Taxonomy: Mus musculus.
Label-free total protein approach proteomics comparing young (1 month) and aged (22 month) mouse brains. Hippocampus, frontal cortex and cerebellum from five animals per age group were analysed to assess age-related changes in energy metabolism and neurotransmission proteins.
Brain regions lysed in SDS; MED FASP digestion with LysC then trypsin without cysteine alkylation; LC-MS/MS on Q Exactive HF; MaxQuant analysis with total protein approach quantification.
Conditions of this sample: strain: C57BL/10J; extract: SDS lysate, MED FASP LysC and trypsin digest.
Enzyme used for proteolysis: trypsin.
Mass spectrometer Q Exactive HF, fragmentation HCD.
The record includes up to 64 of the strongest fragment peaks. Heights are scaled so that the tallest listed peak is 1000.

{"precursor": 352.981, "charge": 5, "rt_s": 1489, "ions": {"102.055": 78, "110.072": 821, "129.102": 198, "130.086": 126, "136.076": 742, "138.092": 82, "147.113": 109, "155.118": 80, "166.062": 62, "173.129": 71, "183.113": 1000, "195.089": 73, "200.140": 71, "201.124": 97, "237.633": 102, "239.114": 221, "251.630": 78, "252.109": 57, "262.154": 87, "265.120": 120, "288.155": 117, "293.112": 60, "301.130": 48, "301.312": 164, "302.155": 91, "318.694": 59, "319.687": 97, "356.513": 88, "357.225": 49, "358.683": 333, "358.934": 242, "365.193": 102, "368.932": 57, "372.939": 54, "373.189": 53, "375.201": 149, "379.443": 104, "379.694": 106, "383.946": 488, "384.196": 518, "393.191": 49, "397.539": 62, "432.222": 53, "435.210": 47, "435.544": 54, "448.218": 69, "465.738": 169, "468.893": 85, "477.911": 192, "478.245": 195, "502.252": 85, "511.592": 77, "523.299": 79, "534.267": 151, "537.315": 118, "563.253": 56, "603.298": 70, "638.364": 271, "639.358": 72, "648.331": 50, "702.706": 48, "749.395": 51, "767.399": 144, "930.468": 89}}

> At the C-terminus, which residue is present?
K (lysine).

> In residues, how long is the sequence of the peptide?
14 residues long.

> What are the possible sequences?
EVTHNIHYETYRAK
Chance of being right: 99%
Also possible: none found

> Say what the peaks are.
147.113 (y1), 537.315 (y4), 638.364 (y5), 319.687 (y5 2+), 767.399 (y6), 930.468 (y7), 465.738 (y7 2+), 534.267 (y8 2+), 356.513 (y8 3+), 432.222 (y10 3+), 477.911 (y11 3+), 511.592 (y12 3+), 129.102 (y1-H2O), 130.086 (y1-NH3), 200.140 (y2-H2O), 357.225 (y3-NH3), 749.395 (y6-H2O), 375.201 (y6-H2O 2+), 563.253 (b5-H2O), 102.055 (a1), 201.124 (a2), 365.193 (internal-HNI), 502.252 (internal-HNIH), 110.072 (H immonium), 136.076 (Y immonium), 478.245 (y11 3+ M+1)

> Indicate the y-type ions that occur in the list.
y1, y4, y5, y6, y7, y8, y10, y11 and y12.

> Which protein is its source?
Neuronal-specific septin-3 (Septin3, Q9Z1S5), residues 314 to 327.

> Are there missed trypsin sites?
1 left uncut: after R12.

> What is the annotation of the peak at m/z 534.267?
The peak at m/z 534.267 is assigned to y8 2+, which represents the last 8 residues (HYETYRAK), charge 2+.